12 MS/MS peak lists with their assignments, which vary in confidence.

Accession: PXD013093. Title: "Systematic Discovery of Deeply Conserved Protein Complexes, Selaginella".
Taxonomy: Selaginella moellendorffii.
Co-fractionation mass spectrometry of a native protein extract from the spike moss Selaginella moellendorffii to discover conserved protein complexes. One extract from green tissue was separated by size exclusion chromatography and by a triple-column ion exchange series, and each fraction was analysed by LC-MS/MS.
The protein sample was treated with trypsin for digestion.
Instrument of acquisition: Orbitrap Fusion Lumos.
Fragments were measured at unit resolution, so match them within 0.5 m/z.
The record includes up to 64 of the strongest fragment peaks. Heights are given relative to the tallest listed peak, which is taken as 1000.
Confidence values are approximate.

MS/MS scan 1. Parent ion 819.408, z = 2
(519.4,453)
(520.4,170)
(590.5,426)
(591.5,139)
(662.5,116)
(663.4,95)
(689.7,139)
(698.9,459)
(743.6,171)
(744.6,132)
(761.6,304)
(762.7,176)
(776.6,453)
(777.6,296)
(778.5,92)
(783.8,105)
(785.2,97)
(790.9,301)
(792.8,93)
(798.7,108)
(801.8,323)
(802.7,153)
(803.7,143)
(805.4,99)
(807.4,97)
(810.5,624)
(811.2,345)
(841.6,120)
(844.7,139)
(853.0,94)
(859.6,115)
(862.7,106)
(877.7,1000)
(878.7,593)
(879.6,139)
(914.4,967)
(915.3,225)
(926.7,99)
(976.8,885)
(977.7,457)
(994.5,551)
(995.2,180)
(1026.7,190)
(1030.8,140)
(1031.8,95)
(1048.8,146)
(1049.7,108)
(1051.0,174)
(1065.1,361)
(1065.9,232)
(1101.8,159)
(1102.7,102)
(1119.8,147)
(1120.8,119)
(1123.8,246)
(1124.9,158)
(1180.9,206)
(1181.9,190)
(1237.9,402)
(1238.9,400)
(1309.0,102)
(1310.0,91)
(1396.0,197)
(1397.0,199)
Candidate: IESAGGFVTWAGTWR
Chance of being right: 99%
Calculated monoisotopic mass: 1636.7998 Da | Cleavages seen: 10 of 14 | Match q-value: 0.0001 | Stretches of unproven order: I1-E2, G12-R15
Assigned peaks: y_4 519.4, y_5 590.5, y_6 776.6, y_7 877.7, y_8 976.8, y_9 1123.8, y_10 1180.9, y_11 1237.9, y_12 1309.0, y_13 1396.0, b_7 662.5, b_8 761.6, b_9 862.7, b_10 1048.8, b_11 1119.8, b_8-H2O 743.6, b_9-H2O 844.7, b_10-H2O 1030.8, b_11-H2O 1101.8, p-H2O++ 810.5, y_4 iso1 520.4, y_5 iso1 591.5, b_8 iso1 762.7, y_6 iso1 777.6, y_7 iso1 878.7, y_8 iso1 977.7, b_10-H2O iso1 1031.8, b_10 iso1 1049.7, b_11-H2O iso1 1102.7, b_11 iso1 1120.8, y_9 iso1 1124.9, y_10 iso1 1181.9, y_12 iso1 1310.0, y_13 iso1 1397.0

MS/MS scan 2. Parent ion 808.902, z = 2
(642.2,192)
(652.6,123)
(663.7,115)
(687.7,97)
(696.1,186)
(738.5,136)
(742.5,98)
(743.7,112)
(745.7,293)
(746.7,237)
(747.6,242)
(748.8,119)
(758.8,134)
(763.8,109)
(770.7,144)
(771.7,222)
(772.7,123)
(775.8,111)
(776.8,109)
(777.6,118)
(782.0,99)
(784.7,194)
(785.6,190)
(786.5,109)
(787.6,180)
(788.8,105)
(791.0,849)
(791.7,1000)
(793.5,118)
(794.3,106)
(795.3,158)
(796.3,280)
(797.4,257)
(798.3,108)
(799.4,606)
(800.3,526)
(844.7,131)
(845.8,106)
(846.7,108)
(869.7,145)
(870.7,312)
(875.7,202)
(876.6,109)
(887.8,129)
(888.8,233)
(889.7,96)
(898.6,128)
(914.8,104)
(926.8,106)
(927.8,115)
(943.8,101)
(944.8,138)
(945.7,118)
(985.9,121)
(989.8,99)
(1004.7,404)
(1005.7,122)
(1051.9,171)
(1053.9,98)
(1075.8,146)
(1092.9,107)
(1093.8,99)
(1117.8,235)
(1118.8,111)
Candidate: LLSWLEQQEEADR
Chance of being right: 95%
Calculated monoisotopic mass: 1615.7842 Da | Cleavages seen: 4 of 12 | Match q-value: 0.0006 | Stretches of unproven order: L1-W4, Q8-R13
Assigned peaks: y_6 747.6, y_7 875.7, y_8 1004.7, y_9 1117.8, b_6 742.5, b_7 870.7, y_7 iso1 876.6, y_8 iso1 1005.7, y_9 iso1 1118.8

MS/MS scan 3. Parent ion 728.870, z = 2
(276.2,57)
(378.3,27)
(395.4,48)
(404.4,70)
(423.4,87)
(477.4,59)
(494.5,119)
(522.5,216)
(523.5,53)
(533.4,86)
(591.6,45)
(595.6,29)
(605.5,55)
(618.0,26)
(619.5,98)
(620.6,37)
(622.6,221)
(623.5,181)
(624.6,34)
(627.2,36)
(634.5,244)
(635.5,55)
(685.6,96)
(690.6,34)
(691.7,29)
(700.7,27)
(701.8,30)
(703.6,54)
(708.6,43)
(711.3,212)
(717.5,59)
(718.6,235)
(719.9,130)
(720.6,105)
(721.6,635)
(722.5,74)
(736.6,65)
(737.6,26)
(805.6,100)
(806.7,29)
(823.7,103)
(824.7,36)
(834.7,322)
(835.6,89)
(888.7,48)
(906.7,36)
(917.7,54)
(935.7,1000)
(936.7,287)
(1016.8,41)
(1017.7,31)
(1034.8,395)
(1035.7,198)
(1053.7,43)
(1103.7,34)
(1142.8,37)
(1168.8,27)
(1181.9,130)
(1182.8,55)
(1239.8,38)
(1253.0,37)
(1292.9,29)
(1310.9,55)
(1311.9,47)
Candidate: GFAFVTLSTEDAAK
Chance of being right: 99%
Calculated monoisotopic mass: 1455.7246 Da | Cleavages seen: 13 of 13 | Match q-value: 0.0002 | Stretches of unproven order: none
Assigned peaks: y_4 404.4, y_5 533.4, y_6 634.5, y_7 721.6, y_8 834.7, y_9 935.7, y_10 1034.8, y_11 1181.9, y_11++ 591.6, y_12 1253.0, y_12++ 627.2, y_13++ 700.7, b_3 276.2, b_4 423.4, b_5 522.5, b_6 623.5, b_7 736.6, b_8 823.7, b_10 1053.7, b_11 1168.8, b_12 1239.8, b_13 1310.9, y_7-H2O 703.6, y_9-H2O 917.7, y_10-H2O 1016.8, b_6-H2O 605.5, b_7-H2O 718.6, b_8-H2O 805.6, b_9-H2O 906.7, b_13-H2O 1292.9, a_4 395.4, a_5 494.5, a_6 595.6, a_7 708.6, p-H2O++ 719.9, b_5 iso1 523.5, b_6 iso1 624.6, y_6 iso1 635.5, y_7 iso1 722.5, b_7 iso1 737.6, b_8-H2O iso1 806.7, b_8 iso1 824.7, y_8 iso1 835.6, y_9 iso1 936.7, y_11 iso1 1182.8, b_13 iso1 1311.9

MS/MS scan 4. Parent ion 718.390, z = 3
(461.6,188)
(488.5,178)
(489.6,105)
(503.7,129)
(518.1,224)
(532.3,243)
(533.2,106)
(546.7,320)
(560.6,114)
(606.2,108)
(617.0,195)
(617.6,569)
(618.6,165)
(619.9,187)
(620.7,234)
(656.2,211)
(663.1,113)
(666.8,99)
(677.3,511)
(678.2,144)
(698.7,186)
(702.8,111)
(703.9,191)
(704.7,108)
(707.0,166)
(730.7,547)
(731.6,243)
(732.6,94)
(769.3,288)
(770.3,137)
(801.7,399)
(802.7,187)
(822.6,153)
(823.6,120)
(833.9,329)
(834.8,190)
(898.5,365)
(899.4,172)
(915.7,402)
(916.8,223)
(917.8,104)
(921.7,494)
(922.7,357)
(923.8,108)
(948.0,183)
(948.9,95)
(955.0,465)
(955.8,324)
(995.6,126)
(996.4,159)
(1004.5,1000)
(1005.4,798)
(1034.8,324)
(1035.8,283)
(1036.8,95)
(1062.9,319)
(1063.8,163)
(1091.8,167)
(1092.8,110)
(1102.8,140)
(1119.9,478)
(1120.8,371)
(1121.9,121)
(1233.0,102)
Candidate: WAQHWIVIGFNALEEIVK
Chance of being right: 99%
Calculated monoisotopic mass: 2152.1469 Da | Cleavages seen: 11 of 17 | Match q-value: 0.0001 | Stretches of unproven order: W1-I6, E15-I16
Assigned peaks: y_4 488.5, y_5 617.6, y_6 730.7, y_7 801.7, y_8 915.7, y_9 1062.9, y_9++ 532.3, y_10 1119.9, y_10++ 560.6, y_11 1233.0, y_11++ 617.0, y_12++ 666.8, b_6 822.6, b_7 921.7, b_7++ 461.6, b_8 1034.8, b_8++ 518.1, b_9 1091.8, b_9++ 546.7, b_11++ 677.3, b_13++ 769.3, b_14++ 833.9, b_16++ 955.0, b_17++ 1004.5, y_10-NH3 1102.8, y_5 iso1 618.6, y_6 iso1 731.6, y_7 iso1 802.7, y_8 iso1 916.8, b_7 iso1 922.7, y_9 iso1 1063.8, b_9 iso1 1092.8, y_10 iso1 1120.8

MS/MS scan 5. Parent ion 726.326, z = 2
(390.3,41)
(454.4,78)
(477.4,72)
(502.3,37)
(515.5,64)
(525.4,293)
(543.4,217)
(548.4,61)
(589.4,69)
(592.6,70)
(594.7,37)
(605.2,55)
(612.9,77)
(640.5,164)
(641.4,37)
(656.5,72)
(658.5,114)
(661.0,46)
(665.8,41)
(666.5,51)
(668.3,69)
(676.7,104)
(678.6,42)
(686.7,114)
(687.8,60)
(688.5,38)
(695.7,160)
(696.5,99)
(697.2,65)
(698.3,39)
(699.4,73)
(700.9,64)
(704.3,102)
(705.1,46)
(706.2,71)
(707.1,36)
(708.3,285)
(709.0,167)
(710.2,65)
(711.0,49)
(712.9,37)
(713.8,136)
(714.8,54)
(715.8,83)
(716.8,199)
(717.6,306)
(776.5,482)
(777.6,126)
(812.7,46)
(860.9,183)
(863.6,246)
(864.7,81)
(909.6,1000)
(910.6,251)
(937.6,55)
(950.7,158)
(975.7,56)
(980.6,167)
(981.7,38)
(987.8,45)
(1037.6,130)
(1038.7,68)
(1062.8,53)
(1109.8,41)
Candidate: LDADSSSPMASSQR
Chance of being right: 99%
Calculated monoisotopic mass: 1450.6358 Da | Cleavages seen: 7 of 13 | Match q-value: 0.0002 | Stretches of unproven order: L1-D4, P8-M9, S12-R14
Assigned peaks: y_3 390.3, y_4 477.4, y_5 548.4, y_7 776.5, y_8 863.6, y_9 950.7, y_10 1037.6, b_5 502.3, b_6 589.4, b_10 975.7, b_11 1062.8, b_7-H2O 658.5, p-H2O++ 717.6, y_7 iso1 777.6, y_8 iso1 864.7, y_10 iso1 1038.7

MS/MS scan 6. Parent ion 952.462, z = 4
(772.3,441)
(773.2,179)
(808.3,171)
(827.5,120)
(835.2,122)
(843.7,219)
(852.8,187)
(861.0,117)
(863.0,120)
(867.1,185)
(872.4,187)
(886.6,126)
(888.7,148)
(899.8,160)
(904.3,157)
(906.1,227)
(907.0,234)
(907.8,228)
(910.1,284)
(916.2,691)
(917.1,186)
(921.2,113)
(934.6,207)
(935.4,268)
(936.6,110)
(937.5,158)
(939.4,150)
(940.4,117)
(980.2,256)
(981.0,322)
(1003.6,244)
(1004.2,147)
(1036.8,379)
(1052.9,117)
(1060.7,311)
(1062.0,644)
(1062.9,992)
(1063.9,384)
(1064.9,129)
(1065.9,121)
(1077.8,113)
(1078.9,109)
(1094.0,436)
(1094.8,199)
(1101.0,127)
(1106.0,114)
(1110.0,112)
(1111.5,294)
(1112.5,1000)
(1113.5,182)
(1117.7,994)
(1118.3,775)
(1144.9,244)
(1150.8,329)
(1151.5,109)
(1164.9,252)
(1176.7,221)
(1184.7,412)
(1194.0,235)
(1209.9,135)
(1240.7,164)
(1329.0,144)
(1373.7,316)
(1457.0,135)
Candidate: AGETVATAVHDFEGAQTYSEKPGHNFPLTATFDAVK
Chance of being right: 90%
Calculated monoisotopic mass: 3805.8224 Da | Cleavages seen: 4 of 35 | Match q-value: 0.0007 | Stretches of unproven order: A1-H10, D11-Q16, S19-K36
Assigned peaks: y_18++ 980.2, y_19++ 1062.0, y_20++ 1112.5, b_10 937.5, b_26+++ or b_18-H2O++ 916.2

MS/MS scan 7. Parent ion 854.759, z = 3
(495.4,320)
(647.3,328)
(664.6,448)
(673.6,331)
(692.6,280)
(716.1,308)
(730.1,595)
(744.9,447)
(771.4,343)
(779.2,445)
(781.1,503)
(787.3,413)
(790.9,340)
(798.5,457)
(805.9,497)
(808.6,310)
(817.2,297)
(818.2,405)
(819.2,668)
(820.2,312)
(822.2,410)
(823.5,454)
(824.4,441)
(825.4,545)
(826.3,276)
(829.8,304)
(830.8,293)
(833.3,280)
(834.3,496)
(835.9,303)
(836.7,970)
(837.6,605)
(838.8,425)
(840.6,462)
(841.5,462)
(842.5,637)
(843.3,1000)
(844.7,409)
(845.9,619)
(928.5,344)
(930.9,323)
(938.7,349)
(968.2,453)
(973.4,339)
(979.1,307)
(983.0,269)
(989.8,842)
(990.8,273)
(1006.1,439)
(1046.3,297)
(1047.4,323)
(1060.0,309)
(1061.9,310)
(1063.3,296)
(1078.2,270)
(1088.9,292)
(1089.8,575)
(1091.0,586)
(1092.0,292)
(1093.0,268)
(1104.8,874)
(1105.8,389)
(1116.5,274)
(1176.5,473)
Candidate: GMSAEEIHELTFIDPWFLGELK
Chance of being right: 90%
Calculated monoisotopic mass: 2561.2512 Da | Cleavages seen: 3 of 21 | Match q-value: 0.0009 | Stretches of unproven order: G1-F12, P15-K22
Assigned peaks: b_12++ 673.6, b_13++ 730.1, b_14++ 787.3, b_15++ or y_21+++ 835.9

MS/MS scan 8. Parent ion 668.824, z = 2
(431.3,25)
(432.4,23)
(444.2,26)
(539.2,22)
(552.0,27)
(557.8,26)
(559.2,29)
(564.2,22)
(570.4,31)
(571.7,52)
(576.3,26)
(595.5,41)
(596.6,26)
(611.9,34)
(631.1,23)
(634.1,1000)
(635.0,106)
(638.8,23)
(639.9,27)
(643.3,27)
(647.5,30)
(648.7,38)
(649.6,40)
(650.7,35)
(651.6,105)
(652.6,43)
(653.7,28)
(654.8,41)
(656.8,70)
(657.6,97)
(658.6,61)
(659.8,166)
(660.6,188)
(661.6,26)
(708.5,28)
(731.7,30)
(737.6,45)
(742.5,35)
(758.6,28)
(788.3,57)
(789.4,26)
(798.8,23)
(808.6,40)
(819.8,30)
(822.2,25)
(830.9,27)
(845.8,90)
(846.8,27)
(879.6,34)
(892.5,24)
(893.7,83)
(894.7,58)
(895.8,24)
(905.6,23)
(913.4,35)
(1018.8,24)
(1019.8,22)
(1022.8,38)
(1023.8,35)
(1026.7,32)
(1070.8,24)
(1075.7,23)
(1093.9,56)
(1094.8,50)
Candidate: DQAEGQIYIDGK
Chance of being right: 99%
Calculated monoisotopic mass: 1335.6307 Da | Cleavages seen: 5 of 11 | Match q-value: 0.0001 | Stretches of unproven order: D1-A3, G5-Q6, I9-K12
Assigned peaks: y_4 432.4, y_5 595.5, y_6 708.5, y_8 893.7, y_9 1022.8, b_7 742.5, b_8 905.6, y_10-H2O 1075.7, p-H2O++ 659.8, y_8 iso1 894.7

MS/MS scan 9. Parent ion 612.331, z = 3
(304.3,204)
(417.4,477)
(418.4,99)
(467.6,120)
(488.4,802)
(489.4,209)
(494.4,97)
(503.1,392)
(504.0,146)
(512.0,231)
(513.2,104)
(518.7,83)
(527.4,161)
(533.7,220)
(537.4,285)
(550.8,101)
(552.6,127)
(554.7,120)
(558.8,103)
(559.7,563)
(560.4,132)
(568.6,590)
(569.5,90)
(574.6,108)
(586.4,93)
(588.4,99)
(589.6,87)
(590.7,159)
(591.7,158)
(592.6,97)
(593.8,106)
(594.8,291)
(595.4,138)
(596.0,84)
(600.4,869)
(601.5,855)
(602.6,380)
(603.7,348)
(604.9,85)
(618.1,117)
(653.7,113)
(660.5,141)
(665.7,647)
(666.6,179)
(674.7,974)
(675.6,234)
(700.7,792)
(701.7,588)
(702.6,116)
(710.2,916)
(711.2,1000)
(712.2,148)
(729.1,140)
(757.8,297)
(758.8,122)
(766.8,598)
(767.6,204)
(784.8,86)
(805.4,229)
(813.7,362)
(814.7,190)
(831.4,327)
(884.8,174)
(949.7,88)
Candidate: AHGDGNLGTQALVLALER
Chance of being right: 99%
Calculated monoisotopic mass: 1833.9697 Da | Cleavages seen: 8 of 17 | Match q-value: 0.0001 | Stretches of unproven order: A1-Q10
Assigned peaks: y_2 304.3, y_3 417.4, y_4 488.4, y_5 601.5, y_6 700.7, y_7 813.7, y_8 884.8, b_11++ 512.0, b_12++ 568.6, b_13++ 618.1, b_14++ 674.7, b_15++ 710.2, b_16++ 766.8, b_17++ 831.4, b_11-H2O++ 503.1, y_3 iso1 418.4, y_4 iso1 489.4, y_5 iso1 602.6, y_7 iso1 814.7

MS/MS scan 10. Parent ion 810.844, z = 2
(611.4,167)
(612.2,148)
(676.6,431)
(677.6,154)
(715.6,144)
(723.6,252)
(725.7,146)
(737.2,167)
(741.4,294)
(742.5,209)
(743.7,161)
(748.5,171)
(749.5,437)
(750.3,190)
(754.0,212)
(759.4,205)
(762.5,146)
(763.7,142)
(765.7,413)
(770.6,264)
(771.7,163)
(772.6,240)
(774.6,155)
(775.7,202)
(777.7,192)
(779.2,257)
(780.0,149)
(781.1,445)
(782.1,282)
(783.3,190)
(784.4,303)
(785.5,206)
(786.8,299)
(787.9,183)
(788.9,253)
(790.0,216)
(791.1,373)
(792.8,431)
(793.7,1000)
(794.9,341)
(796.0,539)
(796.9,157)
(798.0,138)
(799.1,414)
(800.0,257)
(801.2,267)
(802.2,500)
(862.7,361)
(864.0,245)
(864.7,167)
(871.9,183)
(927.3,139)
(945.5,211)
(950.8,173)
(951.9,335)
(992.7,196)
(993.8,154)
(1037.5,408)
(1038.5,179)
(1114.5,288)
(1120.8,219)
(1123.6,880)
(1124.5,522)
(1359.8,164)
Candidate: ENEEQEWSAANADK
Chance of being right: 60%
Assigned peaks: y_7 676.6, y_8 862.7, b_6 759.4, b_7 945.5, b_6-H2O 741.4, b_7-H2O 927.3, p-H2O++ 802.2, y_7 iso1 677.6

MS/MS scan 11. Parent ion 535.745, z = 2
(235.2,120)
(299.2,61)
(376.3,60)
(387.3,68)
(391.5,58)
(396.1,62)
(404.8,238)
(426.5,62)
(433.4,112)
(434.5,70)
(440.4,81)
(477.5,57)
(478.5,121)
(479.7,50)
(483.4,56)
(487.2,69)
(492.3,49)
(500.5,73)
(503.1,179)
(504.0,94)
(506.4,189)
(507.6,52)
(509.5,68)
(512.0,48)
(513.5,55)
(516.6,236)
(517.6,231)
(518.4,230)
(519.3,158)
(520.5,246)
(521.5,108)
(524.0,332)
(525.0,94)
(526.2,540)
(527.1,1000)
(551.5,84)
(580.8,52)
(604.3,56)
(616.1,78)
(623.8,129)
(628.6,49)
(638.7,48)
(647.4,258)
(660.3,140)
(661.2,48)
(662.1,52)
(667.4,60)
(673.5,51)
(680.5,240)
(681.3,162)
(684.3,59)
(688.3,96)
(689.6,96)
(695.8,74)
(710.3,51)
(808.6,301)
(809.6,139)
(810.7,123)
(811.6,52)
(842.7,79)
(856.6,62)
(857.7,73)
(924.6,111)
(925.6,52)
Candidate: DFQEM(ox)SGLK
Chance of being right: 99%
Calculated monoisotopic mass: 1069.4750 Da | Cleavages seen: 6 of 8 | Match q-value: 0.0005 | Stretches of unproven order: S6-L8
Assigned peaks: y_5 551.5, y_6 680.5, y_7 808.6, y_8++ 478.5, b_3 391.5, b_4 520.5, b_5 667.4, b_8 924.6, y_4-NH3 387.3, a_2 235.2, p-H2O++ 527.1, b_4 iso1 521.5, y_7 iso1 809.6, b_8 iso1 925.6

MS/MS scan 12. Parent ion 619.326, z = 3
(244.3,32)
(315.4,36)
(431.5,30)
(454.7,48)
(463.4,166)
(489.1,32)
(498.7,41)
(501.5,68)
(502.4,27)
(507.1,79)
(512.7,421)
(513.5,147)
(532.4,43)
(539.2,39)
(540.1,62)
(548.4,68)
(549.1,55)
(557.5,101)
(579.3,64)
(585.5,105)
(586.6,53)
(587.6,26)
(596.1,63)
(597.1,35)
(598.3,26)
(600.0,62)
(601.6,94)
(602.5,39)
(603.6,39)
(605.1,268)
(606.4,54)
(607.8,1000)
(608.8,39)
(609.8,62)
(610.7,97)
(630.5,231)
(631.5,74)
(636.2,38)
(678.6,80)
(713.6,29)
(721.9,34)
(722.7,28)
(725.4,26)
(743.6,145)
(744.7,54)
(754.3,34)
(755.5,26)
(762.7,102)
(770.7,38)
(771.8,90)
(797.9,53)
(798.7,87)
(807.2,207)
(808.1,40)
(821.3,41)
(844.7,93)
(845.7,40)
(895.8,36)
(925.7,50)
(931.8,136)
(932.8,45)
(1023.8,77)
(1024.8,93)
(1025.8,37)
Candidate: SQIHAM(ox)LQSTLESVAPK
Chance of being right: 99%
Calculated monoisotopic mass: 1854.9509 Da | Cleavages seen: 7 of 16 | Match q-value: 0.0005 | Stretches of unproven order: S1-Q8, S13-V14, P16-K17
Assigned peaks: y_2 244.3, y_3 315.4, y_5 501.5, y_6 630.5, y_7 743.6, y_8 844.7, y_9 931.8, b_8 925.7, b_8++ 463.4, b_9++ 507.1, b_10++ 557.5, b_12++ 678.6, b_14++ 771.8, b_15++ 807.2, b_11-H2O++ 605.1, b_14-H2O++ 762.7, y_5 iso1 502.4, y_6 iso1 631.5, y_7 iso1 744.7, y_8 iso1 845.7, y_9 iso1 932.8